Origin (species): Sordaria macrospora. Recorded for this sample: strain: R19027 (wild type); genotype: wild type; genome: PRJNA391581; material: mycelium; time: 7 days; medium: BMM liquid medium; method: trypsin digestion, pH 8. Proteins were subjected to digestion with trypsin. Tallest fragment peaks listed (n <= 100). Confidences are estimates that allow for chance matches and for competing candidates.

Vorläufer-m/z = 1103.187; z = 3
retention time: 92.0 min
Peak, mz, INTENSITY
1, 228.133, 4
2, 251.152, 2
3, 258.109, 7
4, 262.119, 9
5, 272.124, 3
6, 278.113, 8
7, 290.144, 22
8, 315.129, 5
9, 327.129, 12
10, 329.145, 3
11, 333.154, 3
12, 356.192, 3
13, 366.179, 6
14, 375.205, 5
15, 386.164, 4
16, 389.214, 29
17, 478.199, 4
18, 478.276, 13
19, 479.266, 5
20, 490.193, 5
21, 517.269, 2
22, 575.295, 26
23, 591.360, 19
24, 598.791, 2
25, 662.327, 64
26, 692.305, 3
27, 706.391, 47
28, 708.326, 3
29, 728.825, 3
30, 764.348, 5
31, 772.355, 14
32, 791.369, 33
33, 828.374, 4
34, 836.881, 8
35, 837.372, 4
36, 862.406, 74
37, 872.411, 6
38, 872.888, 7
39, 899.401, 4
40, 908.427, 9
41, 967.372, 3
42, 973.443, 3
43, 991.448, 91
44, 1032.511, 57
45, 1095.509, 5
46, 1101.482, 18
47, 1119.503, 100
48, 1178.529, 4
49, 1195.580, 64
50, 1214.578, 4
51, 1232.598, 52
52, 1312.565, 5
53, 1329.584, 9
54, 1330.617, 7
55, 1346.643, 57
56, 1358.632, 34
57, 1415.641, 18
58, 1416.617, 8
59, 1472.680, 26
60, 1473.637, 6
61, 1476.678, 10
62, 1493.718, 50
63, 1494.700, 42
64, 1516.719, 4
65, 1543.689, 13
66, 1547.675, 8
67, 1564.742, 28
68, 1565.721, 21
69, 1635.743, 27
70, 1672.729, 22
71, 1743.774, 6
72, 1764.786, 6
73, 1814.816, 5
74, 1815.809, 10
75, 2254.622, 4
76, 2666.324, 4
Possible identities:
- NILHIDPNDYYGGAEAAFNLQEAESWVDR [confident]
Theoretical neutral mass: 3306.5218 Da
Intensity explained: 85%
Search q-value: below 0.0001
Source protein: Rab proteins geranylgeranyltransferase (SMACR_02912, A0A8S8ZXE2)
Species: Sordaria macrospora
Observed mass: 3306.539 Da
Fragment annotation: 290.144 -> y2 +DR, 389.214 -> y3 +V, 575.295 -> y4 +W, 662.327 -> y5 +S, 791.369 -> y6 +E, 862.406 -> y7 +A, 991.448 -> y8 +E, 1119.503 -> y9 +Q, 1232.598 -> y10 +L, 1346.643 -> y11 +N, 1493.718 -> y12 +F, 1564.742 -> y13 +A, 1764.786 -> y15 +EA, 228.133 -> b2 +NI, 478.276 -> b4 +LH, 591.360 -> b5 +I, 706.391 -> b6 +D, 1032.511 -> b9 +PND, 1195.580 -> b10 +Y, 1358.632 -> b11 +Y, 1415.641 -> b12 +G, 708.326 -> b12²⁺, 1472.680 -> b13 +G, 1543.689 -> b14 +A, 772.355 -> b14²⁺, 1672.729 -> b15 +E, 836.881 -> b15²⁺, 1743.774 -> b16 +A, 872.411 -> b16²⁺, 1814.816 -> b17 +A, 973.443 -> y8-H2O, 1101.482 -> y9-H2O, 1214.578 -> y10-H2O, 1329.584 -> y11-NH3, 1476.678 -> y12-NH3, 1178.529 -> b10-NH3, 828.374 -> b15-NH3²⁺, 899.401 -> b17-NH3²⁺, 251.152 -> int(LH), 258.109 -> int(QE), 262.119 -> int(FN), 272.124 -> int(AEA), 278.113 -> int(YGG), 315.129 -> int(GGAE), 327.129 -> int(DPN), 329.145 -> int(QEA), 333.154 -> int(AFN), 356.192 -> int(NLQ), 366.179 -> int(HID), 375.205 -> int(FNL), 490.193 -> int(PNDY), 1815.809 -> b17 M+1